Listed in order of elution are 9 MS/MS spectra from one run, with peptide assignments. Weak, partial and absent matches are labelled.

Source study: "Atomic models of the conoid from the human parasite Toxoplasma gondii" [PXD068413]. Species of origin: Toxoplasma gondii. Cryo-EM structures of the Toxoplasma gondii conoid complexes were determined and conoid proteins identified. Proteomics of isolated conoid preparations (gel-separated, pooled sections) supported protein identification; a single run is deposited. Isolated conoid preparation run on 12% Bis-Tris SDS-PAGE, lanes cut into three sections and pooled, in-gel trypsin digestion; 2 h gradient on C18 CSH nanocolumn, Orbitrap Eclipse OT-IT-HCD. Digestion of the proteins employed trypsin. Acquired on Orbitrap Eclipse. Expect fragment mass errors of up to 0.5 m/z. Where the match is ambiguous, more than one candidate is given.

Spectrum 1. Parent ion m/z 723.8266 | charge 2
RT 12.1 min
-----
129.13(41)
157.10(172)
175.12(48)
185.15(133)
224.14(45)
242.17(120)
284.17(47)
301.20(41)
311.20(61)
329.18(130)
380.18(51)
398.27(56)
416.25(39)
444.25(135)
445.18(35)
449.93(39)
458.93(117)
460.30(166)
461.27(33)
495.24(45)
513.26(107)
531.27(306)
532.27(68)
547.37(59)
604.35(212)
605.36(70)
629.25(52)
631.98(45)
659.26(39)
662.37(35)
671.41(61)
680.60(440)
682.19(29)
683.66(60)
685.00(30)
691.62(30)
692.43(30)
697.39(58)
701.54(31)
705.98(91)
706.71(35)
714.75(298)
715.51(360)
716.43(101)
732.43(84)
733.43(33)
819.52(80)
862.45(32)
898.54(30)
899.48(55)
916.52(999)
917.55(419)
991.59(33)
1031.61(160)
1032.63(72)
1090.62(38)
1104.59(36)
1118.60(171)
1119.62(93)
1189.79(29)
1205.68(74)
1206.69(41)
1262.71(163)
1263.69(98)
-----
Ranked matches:
* SPGSSDPSQGSPTSR (90%)
Theoretical neutral mass: 1445.6383 Da | Backbone bonds with an ion: 12 of 14 | Stretches of unproven order: P12-S14
Ion assignments: a2 or y1-H2O at 157.10, y1 at 175.12, b2 at 185.15, b3-H2O at 224.14, b3 at 242.17, a4 at 301.20, b4-H2O at 311.20, b4 at 329.18, b5-H2O at 398.27, b5 at 416.25, y9^2+ at 458.93, y4 at 460.30, y4 isotope at 461.27, b6-H2O at 513.26, b6 at 531.27, b6 isotope at 532.27, y5 at 547.37, y6 at 604.35, y6 isotope at 605.36, y13^2+ at 631.98, y14^2+ at 680.60, b8-H2O at 697.39, prec-H2O^2+ at 714.75, y7 at 732.43, y7 isotope at 733.43, y8 at 819.52, y9-H2O at 898.54, y9-NH3 at 899.48, y9 at 916.52, y9 isotope at 917.55, y10 at 1031.61, y10 isotope at 1032.63, y11 at 1118.60, y11 isotope at 1119.62, y12 at 1205.68, y12 isotope at 1206.69, y13 at 1262.71, y13 isotope at 1263.69

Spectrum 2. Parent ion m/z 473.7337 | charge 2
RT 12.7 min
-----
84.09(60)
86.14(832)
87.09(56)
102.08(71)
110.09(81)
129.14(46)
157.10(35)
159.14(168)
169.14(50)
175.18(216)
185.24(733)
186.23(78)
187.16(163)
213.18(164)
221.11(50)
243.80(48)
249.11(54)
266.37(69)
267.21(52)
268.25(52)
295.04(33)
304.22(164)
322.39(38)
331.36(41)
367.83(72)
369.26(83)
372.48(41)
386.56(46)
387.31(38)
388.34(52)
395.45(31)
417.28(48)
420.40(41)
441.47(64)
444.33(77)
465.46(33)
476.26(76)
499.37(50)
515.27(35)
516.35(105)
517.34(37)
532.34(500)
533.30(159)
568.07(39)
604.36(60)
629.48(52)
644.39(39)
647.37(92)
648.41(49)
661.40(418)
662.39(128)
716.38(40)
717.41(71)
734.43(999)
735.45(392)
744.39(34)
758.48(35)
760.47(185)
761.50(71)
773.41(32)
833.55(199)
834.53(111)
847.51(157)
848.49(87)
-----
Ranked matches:
* VSVGQGDER (98%)
Theoretical neutral mass: 945.4516 Da | Backbone bonds with an ion: 7 of 8 | Protein: Transmembrane protein (TGME49_225150, S8EXB9) | Stretches of unproven order: G6-D7
Ion assignments: a2 at 159.14, b2-H2O at 169.14, y1 at 175.18, b2 at 187.16, b3-H2O at 268.25, y2 at 304.22, y4 at 476.26, y5 at 604.36, y6-NH3 at 644.39, y6 at 661.40, y6 isotope at 662.39, a8 at 744.39, y7 at 760.47, y7 isotope at 761.50, y8 at 847.51, y8 isotope at 848.49

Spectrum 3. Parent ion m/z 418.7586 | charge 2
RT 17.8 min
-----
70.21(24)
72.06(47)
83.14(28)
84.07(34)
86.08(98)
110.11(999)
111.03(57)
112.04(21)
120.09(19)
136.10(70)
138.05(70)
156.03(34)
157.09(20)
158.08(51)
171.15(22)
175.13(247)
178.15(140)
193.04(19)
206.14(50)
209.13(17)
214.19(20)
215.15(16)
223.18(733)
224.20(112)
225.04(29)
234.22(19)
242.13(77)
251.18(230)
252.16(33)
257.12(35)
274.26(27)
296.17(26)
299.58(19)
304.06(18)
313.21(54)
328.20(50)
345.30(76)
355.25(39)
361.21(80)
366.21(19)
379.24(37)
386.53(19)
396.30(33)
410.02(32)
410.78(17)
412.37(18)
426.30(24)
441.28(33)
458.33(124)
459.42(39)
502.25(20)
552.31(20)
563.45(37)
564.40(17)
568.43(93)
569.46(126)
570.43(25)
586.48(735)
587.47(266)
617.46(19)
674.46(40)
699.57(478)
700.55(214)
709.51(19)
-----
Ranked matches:
* HIQLAVR (85%)
* HLQLAVR (10%)
Theoretical neutral mass: 835.5028 Da | Backbone bonds with an ion: 6 of 6 | Stretches of unproven order: none
Ion assignments under the best match: immonium V at 72.06, immonium L/I at 86.08, y1-NH3 at 158.08, y1 at 175.13, a2 at 223.18, b2 at 251.18, y2-NH3 at 257.12, y2 at 274.26, y3-NH3 at 328.20, y3 at 345.30, b3-H2O at 361.21, b3 at 379.24, y4-NH3 at 441.28, y4 at 458.33, y4 isotope at 459.42, b5 at 563.45, b5 isotope at 564.40, y5-H2O at 568.43, y5-NH3 at 569.46, y5-NH3 isotope at 570.43, y5 at 586.48, y5 isotope at 587.47, y6 at 699.57, y6 isotope at 700.55

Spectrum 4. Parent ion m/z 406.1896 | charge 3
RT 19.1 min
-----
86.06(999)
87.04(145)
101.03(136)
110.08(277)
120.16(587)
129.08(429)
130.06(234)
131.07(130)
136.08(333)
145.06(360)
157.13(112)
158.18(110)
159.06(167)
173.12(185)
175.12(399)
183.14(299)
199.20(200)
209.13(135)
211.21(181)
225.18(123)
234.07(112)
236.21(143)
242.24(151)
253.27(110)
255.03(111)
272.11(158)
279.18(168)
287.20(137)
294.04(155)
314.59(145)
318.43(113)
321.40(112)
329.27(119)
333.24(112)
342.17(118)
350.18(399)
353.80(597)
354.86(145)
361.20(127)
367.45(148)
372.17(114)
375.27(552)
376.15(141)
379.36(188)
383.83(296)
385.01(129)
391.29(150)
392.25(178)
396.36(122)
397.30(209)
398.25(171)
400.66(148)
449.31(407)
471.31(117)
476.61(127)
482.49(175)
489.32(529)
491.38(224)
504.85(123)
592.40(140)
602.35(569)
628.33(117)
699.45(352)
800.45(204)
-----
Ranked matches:
* TAFPGDHVC[Carbamidomethyl]GR (99%)
Theoretical neutral mass: 1215.5455 Da | Backbone bonds with an ion: 8 of 10 | Protein: Uncharacterized protein (TGME49_263540, S8F898) | Stretches of unproven order: T1-A2, C9-G10
Ion assignments: immonium H at 110.08, immonium F at 120.16, a2 at 145.06, y1-H2O at 157.13, b2 at 173.12, y1 at 175.12, y6^2+ at 372.17, y3 at 392.25, y8^2+ at 449.31, y4 at 491.38, y5 at 628.33, y7 at 800.45

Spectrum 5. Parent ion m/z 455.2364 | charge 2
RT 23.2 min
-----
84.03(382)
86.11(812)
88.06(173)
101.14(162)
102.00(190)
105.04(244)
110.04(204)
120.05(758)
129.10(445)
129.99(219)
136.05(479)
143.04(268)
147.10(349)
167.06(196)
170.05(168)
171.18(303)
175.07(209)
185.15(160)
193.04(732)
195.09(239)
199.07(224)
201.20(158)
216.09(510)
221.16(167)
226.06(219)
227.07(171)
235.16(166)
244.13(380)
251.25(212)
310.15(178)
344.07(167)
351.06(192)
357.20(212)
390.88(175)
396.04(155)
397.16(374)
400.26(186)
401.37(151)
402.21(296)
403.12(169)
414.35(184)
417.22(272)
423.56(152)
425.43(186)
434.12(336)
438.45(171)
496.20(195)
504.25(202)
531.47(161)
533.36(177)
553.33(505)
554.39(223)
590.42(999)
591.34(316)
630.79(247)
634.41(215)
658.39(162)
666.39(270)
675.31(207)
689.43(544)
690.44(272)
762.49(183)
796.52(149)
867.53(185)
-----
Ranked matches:
* NELGVSYK (95%)
Theoretical neutral mass: 908.4603 Da | Backbone bonds with an ion: 6 of 7 | Protein: Importin-beta N-terminal domain-containing protein (TGME49_223540, S8G5F5) | Stretches of unproven order: N1-E2
Ion assignments: immonium L/I at 86.11, y1-H2O at 129.10, immonium Y at 136.05, y1 at 147.10, a2 at 216.09, b2-H2O at 226.06, b2 at 244.13, y2 at 310.15, b3 at 357.20, y3 at 397.16, b4 at 414.35, y4 or b5-NH3 at 496.20, y5 at 553.33, y5 isotope at 554.39, y6 at 666.39

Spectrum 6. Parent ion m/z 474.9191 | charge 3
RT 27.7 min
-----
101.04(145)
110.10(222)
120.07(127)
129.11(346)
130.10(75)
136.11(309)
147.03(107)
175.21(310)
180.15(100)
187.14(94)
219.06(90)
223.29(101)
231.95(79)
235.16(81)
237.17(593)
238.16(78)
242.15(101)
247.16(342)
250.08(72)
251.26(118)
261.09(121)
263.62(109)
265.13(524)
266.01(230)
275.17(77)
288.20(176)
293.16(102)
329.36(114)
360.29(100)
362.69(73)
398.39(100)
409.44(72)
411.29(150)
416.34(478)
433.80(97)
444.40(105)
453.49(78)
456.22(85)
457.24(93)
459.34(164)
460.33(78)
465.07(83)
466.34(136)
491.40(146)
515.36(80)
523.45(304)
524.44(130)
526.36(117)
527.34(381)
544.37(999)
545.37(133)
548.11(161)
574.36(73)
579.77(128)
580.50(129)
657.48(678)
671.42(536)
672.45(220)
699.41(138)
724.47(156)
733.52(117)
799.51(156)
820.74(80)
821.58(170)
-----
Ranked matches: unidentified

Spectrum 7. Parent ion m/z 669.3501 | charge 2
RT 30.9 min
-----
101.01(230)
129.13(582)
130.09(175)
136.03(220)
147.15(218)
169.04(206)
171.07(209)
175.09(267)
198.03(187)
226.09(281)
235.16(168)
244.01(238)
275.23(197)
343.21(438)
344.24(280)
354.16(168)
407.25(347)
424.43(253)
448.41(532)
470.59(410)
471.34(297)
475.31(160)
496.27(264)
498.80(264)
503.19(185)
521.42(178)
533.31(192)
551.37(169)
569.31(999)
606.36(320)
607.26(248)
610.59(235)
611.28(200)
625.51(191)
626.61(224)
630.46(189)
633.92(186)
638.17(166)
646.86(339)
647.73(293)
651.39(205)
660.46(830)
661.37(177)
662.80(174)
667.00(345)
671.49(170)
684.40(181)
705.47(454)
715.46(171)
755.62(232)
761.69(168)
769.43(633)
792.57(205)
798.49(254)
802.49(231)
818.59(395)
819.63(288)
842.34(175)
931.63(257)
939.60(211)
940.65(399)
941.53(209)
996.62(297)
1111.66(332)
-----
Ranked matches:
* QDYLLVSDEKK (95%)
Theoretical neutral mass: 1336.6874 Da | Backbone bonds with an ion: 6 of 10 | Protein: ATP-dependent metallopeptidase HflB subfamily protein (TGME49_300020, S8ET60) | Stretches of unproven order: Q1-Y3, S7-E9
Ion assignments: y1-H2O at 129.13, immonium Y at 136.03, y1 at 147.15, b2-H2O at 226.09, y2 at 275.23, b3 at 407.25, b4-NH3 at 503.19, y5 at 606.36, prec-H2O^2+ at 660.46, y6 at 705.47, b6-NH3 at 715.46, b7-NH3 at 802.49, y7 at 818.59, y8 at 931.63

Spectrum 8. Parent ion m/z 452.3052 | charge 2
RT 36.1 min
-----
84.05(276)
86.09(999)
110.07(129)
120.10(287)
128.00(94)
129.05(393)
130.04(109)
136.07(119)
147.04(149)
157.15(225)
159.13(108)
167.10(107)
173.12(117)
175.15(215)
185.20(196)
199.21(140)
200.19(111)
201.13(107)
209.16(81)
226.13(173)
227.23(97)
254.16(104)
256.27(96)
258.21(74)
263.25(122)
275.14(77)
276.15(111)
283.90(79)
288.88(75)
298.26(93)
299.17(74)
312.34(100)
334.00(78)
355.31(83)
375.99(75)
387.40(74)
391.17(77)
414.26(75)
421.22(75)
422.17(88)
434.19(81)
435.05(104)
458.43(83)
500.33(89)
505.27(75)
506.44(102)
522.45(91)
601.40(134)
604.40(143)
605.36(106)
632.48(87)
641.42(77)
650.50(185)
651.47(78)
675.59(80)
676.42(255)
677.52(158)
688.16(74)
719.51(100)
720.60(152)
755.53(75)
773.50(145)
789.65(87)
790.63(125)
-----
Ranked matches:
* LAALLFKK (80%)
Ion assignments: immonium F at 120.10, y1-H2O at 129.05, y1 at 147.04, a2 at 157.15, b2-H2O at 167.10, b2 at 185.20, b3 at 256.27, y2-NH3 at 258.21, y2 at 275.14, y3 at 422.17, y6 at 719.51, y7-NH3 at 773.50, y7 at 790.63

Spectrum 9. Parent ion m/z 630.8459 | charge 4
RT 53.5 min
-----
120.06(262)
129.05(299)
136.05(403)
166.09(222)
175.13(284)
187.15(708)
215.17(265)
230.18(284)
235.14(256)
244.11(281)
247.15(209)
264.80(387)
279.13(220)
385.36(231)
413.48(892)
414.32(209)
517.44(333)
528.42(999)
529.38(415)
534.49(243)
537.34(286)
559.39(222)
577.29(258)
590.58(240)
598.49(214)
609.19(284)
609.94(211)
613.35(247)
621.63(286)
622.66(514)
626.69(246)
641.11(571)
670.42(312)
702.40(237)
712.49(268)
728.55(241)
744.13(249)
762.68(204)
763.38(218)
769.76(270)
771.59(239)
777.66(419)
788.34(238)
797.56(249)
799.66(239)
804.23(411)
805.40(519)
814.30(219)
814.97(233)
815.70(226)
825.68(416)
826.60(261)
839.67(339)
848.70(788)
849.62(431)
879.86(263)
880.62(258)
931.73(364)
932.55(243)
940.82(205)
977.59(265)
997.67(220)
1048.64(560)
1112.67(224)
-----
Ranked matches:
* RPPGELFSLDKPEASAPSLPQKR (95%)
Theoretical neutral mass: 2519.3496 Da | Backbone bonds with an ion: 11 of 22 | Protein: Nuclear factor NF2 (TGME49_286790, S8F8B5) | Stretches of unproven order: R1-E5, L6-F7, S8-L9, P12-A14, S15-A16, P20-K22
Ion assignments: immonium F at 120.06, y1 at 175.13, y4^2+ at 264.80, y7^2+ at 413.48, y4 at 528.42, y4 isotope at 529.38, b5 at 537.34, prec-H2O^4+ at 626.69, y12^2+ at 641.11, y6 at 728.55, y14^2+ at 762.68, b14^2+ at 769.76, b7 at 797.56, y7 at 825.68, y7 isotope at 826.60, b16-H2O^2+ at 839.67, b16^2+ at 848.70, b18-H2O^2+ at 931.73, b18^2+ at 940.82, b10 at 1112.67